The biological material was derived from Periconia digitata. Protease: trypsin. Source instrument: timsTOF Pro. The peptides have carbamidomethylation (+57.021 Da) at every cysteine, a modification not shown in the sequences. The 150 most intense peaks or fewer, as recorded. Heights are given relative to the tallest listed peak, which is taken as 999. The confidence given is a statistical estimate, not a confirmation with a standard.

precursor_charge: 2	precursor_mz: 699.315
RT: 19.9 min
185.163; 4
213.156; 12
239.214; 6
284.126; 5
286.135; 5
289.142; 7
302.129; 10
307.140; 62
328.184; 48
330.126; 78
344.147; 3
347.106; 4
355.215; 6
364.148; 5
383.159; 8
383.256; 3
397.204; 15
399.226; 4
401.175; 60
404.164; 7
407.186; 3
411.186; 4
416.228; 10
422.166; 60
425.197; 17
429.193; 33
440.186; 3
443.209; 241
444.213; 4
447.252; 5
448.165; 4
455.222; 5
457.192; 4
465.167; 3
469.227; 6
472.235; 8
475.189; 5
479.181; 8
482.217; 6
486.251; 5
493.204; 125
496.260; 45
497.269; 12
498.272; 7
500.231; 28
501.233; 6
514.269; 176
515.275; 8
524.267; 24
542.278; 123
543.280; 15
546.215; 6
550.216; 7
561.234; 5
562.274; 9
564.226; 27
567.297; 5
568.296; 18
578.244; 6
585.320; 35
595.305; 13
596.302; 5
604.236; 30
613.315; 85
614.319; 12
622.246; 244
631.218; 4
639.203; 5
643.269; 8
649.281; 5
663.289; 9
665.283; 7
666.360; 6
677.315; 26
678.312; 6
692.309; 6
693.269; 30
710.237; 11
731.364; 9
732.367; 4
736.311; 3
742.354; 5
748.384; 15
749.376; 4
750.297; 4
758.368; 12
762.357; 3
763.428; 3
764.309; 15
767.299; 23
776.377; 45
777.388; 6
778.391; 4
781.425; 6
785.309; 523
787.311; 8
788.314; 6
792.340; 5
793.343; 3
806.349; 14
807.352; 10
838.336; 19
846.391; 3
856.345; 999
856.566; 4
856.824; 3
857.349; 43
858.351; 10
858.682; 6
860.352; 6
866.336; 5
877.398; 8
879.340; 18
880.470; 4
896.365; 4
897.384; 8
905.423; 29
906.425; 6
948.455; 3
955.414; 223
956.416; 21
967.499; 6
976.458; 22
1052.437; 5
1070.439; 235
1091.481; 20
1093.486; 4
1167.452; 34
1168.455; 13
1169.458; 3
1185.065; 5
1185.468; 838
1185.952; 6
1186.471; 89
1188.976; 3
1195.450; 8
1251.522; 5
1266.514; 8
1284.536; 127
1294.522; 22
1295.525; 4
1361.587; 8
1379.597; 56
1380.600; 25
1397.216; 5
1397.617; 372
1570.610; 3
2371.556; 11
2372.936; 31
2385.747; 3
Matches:
- LVDDVAYEADCK | 99%
Formula: C59H92N14O23S; Monoisotopic mass: 1396.6180 Da; Matched intensity: 82%; Bonds covered: 11 of 11; Observed mass: 1396.615 Da; Stretches of unproven order: none
Fragment annotation: 185.163 [a2]; 213.156 [b2]; 307.140 [y2]; 328.184 [b3]; 330.126 [int(VDD)]; 364.148 [int(AYE)]; 422.166 [y3]; 425.197 [b4-18]; 429.193 [int(VDDV)]; 443.209 [b4]; 444.213 [b4 13C]; 475.189 [y4-18]; 493.204 [y4]; 524.267 [b5-18]; 542.278 [b5]; 543.280 [b5 13C]; 585.320 [a6]; 595.305 [b6-18]; 604.236 [y5-18]; 613.315 [b6]; 614.319 [b6 13C]; 622.246 [y5]; 748.384 [a7]; 758.368 [b7-18]; 767.299 [y6-18]; 776.377 [b7]; 785.309 [y6]; 838.336 [y7-18]; 856.345 [y7]; 857.349 [y7 13C]; 858.351 [y7 13C2]; 905.423 [b8]; 906.425 [b8 13C]; 948.455 [a9]; 955.414 [y8]; 956.416 [y8 13C]; 976.458 [b9]; 1052.437 [y9-18]; 1070.439 [y9]; 1091.481 [b10]; 1167.452 [y10-18]; 1168.455 [y10-18 13C]; 1169.458 [y10-18 13C2]; 1185.468 [y10]; 1186.471 [y10 13C]; 1251.522 [b11]; 1266.514 [y11-18]; 1284.536 [y11]; 1397.617 [parent]